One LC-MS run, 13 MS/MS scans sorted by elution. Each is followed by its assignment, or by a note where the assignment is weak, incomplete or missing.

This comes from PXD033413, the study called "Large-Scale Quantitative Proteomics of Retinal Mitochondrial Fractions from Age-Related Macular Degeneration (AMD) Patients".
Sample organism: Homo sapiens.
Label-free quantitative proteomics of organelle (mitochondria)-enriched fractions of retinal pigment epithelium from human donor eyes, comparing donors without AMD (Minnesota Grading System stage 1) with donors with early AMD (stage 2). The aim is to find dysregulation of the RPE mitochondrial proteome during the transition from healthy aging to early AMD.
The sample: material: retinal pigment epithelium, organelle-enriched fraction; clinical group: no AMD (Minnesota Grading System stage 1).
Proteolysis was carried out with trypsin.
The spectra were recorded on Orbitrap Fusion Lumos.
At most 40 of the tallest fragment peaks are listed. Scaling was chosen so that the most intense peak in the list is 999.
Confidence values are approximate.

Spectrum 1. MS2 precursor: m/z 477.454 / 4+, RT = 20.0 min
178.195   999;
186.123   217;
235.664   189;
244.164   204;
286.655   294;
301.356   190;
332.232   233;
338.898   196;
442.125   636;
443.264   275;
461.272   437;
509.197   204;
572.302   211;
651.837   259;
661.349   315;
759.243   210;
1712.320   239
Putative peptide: not identified

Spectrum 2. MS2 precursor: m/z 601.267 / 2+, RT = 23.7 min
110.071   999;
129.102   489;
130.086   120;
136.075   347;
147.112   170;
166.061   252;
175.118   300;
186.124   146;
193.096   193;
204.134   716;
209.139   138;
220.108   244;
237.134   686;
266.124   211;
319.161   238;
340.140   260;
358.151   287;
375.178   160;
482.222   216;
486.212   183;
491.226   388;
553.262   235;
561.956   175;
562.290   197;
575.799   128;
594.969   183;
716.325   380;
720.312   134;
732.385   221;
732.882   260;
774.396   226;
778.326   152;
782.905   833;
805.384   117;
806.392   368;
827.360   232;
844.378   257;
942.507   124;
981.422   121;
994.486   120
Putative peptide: no confident match

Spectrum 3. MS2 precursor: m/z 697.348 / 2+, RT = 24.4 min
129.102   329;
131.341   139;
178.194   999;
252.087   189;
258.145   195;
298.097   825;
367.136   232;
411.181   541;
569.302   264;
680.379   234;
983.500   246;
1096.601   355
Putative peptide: C[+57.0215]HLLVEHETQK, 0.60
Interpreted peaks: 129.102 = y(1)-H2O; 258.145 = y(2)-NH3; 298.097 = b(2); 411.181 = b(3); 983.500 = y(8); 1096.601 = y(9)

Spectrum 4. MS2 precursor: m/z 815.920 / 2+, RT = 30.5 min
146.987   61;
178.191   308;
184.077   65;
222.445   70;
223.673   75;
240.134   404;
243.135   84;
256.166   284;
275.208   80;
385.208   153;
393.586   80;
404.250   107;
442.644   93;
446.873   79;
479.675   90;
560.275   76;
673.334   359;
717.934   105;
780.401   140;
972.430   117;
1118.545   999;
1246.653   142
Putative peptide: AALEKPMDLEEEKK, 0.90
Modified residues: none
Calculated monoisotopic mass: 1629.8284 Da
Taxon: Homo sapiens
Interpreted peaks: 243.135 = LE internal; 256.166 = b(3); 275.208 = y(2); 385.208 = b(4); 404.250 = y(3); 780.401 = y(13)++; 1118.545 = y(9)

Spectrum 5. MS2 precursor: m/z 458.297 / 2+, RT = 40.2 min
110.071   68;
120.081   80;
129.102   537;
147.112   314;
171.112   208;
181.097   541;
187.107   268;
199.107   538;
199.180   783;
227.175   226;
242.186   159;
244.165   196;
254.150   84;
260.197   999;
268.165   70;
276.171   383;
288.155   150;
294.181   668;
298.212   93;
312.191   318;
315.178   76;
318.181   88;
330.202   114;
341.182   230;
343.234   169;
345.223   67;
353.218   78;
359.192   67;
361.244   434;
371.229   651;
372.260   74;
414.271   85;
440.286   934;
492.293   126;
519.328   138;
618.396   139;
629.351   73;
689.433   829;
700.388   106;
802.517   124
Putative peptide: IIVTQTIK, 0.70
Interpreted peaks: 129.102 = y(1)-H2O; 147.112 = y(1); 199.180 = a(2); 227.175 = b(2); 242.186 = y(2)-H2O; 260.197 = y(2); 343.234 = y(3)-H2O; 361.244 = y(3)
Another precursor seems to contribute: IIAVFKPK (2+, m/z 458.30): 244.165 = y(2); 298.212 = b(3); 372.260 = y(3); 519.328 = y(4); 618.396 = y(5); 689.433 = y(6); 802.517 = y(7)

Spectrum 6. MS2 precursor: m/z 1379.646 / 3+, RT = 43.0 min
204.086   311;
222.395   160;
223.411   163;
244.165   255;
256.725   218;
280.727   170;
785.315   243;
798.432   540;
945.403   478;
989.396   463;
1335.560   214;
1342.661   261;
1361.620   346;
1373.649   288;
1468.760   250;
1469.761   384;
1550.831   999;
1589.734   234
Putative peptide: unknown

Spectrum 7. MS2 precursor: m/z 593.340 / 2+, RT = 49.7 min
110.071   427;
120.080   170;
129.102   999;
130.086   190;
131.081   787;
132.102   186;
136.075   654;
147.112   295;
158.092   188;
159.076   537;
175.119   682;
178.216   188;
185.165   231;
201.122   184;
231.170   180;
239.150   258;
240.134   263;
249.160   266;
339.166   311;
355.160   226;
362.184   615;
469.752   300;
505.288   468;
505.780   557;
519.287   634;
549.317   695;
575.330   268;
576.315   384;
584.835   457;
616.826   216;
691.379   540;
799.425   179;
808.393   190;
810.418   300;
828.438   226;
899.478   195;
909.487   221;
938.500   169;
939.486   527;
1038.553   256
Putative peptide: not identified

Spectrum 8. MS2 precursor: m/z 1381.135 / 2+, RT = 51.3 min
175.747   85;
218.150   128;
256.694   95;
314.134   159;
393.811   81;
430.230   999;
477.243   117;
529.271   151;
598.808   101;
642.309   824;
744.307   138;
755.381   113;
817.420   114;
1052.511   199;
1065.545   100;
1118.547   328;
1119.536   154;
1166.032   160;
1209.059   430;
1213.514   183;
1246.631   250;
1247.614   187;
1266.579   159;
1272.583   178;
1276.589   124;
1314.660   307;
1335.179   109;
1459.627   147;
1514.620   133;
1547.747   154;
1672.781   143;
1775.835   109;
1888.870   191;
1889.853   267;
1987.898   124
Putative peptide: no reliable match

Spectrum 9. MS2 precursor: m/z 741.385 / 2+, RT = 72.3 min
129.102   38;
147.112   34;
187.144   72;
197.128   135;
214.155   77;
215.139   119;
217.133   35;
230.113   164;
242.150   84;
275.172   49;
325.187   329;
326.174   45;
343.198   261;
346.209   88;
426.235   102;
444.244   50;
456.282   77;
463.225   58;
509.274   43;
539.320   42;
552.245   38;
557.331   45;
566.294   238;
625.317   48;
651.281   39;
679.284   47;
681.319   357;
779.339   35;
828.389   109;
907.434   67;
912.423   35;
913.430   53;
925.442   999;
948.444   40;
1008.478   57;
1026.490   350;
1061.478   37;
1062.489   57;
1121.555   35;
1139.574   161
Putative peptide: unknown

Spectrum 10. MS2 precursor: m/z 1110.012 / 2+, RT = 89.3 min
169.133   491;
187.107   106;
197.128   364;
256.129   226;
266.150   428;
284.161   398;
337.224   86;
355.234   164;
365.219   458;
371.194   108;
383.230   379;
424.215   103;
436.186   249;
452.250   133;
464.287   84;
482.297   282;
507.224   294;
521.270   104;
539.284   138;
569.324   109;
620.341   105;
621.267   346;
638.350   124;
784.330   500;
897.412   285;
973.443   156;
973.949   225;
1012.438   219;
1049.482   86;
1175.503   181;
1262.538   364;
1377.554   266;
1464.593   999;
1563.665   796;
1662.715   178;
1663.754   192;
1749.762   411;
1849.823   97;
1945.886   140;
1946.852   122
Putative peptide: unidentified

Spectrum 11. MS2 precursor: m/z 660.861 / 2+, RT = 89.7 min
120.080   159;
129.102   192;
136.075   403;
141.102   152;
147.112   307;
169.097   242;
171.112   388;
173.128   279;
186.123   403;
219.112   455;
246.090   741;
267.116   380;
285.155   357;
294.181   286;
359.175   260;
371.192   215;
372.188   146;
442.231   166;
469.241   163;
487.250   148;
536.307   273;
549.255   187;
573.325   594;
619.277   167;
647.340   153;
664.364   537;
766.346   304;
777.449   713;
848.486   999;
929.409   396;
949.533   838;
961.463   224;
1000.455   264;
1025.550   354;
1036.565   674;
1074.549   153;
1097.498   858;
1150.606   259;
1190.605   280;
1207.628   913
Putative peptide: GLELERSELFK, 0.35
Interpreted peaks: 120.080 = imm(F); 129.102 = y(1)-H2O; 147.112 = y(1); 171.112 = b(2); 294.181 = y(2); 536.307 = y(4); 1150.606 = y(9)

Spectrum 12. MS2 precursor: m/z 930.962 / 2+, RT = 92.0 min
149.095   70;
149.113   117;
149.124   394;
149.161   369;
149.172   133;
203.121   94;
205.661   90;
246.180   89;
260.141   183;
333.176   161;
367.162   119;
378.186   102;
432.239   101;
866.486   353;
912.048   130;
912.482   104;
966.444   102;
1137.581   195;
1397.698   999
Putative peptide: FGMKPYTSFQELVGEK, 0.90
Modified residues: none
Calculated monoisotopic mass: 1859.9128 Da
Taxon: Homo sapiens
Interpreted peaks: 333.176 = y(3); 432.239 = y(4); 1137.581 = y(10); 1397.698 = y(12)

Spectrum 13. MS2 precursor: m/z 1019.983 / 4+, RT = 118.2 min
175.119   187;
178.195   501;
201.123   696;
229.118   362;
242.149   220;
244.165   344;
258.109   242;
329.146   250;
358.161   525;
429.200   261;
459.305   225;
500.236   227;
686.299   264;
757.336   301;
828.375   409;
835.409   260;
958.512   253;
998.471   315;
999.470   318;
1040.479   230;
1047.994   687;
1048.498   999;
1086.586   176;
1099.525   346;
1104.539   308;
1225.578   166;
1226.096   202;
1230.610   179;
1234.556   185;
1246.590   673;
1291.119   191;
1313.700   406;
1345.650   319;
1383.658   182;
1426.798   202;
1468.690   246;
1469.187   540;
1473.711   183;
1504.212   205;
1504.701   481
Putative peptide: unidentified
A peptide near this m/z would explain some peaks: DLEAADAAALQAGNGEEEILPHC[+57.0215]NLQVFTYTC[+57.0215]DVGKR (4+, m/z 1019.73): 175.119 = y(1); 229.118 = b(2); 358.161 = b(3); 429.200 = b(4); 459.305 = y(4); 500.236 = b(5); 686.299 = b(7); 757.336 = b(8); 828.375 = b(9); 835.409 = y(7); 998.471 = y(8); 1099.525 = y(9); 1246.590 = y(10); 1345.650 = y(11); 1473.711 = y(12)